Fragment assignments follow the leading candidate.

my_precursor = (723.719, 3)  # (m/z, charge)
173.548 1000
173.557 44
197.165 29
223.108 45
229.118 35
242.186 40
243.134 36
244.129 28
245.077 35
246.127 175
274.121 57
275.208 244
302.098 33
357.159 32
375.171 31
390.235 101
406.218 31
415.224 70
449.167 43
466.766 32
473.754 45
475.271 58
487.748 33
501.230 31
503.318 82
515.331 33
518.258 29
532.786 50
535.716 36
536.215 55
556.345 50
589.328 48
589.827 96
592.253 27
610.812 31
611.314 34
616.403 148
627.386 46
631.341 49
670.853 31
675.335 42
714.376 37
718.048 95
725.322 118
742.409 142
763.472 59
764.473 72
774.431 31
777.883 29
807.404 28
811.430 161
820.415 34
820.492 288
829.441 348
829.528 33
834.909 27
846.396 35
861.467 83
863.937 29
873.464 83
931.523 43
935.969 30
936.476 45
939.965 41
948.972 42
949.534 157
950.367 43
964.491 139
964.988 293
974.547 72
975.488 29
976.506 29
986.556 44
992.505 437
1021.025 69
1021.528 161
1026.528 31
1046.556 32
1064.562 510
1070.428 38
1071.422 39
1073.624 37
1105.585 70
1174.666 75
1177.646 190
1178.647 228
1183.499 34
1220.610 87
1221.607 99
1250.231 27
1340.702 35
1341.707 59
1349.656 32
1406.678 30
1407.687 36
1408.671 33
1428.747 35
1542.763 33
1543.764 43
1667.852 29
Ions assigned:
- 275.21: y(2) +KK
- 390.24: y(3) +D
- 503.32: y(4) +L
- 616.40: y(5) +L
- 763.47: y(6) +F
- 820.49: y(7) +G
- 949.53: y(8) +E
- 475.27: y(8)++
- 1064.56: y(9) +D
- 532.79: y(9)++
- 1177.65: y(10) +L
- 589.33: y(10)++
- 1340.70: y(11) +Y
- 670.85: y(11)++
- 714.38: y(12)++ +S
- 1542.76: y(13) +D
- 807.40: y(14)++ +A
- 935.97: y(17)++ +GSL
- 964.49: y(18)++ +G
- 1021.03: y(19)++ +L
- 242.19: b(2) +KL
- 556.35: b(6)
- 627.39: b(7) +A
- 742.41: b(8) +D
- 829.44: b(9) +S
- 415.22: b(9)++
- 992.51: b(10) +Y
- 1105.59: b(11) +L
- 1220.61: b(12) +D
- 610.81: b(12)++
- 1349.66: b(13) +E
- 675.34: b(13)++
- 1406.68: b(14) +G
- 931.52: y(8)-H2O
- 1046.56: y(9)-H2O
- 811.43: b(9)-H2O
- 406.22: b(9)-H2O++
- 487.75: b(10)-H2O++
- 718.05: precursor-NH3+++
- 229.12: int LD
- 244.13: int DK
- 245.08: int DE
- 302.10: int DEG
- 449.17: int DEGF
- 611.31: b(12)++ 13C
- 936.48: y(17)++ 13C
- 964.99: y(18)++ 13C
- 1021.53: y(19)++ 13C
- 1178.65: y(10) 13C
- 1221.61: b(12) 13C
- 1407.69: b(14) 13C
- 1543.76: y(13) 13C
Interpretation: KLGGSLADSYLDEGFLLDKK
Conf.: 0.99
Mods: none
Molecular formula: C98H157N23O32
Monoisotopic mass: 2168.1365 Da
Taxon: Mus musculus

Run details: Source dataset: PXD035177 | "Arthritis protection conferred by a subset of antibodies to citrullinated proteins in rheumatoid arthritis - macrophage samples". Sampled organism(s): Mus musculus. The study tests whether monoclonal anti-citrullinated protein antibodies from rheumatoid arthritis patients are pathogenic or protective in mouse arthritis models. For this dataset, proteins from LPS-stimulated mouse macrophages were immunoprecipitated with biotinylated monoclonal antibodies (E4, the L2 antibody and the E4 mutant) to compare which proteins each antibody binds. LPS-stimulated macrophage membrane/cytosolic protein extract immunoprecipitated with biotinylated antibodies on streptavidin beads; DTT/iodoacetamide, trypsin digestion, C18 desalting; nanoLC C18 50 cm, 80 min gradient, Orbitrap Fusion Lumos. Proteins were subjected to digestion with trypsin. Recorded with HCD fragmentation (instrument: Orbitrap Fusion Lumos).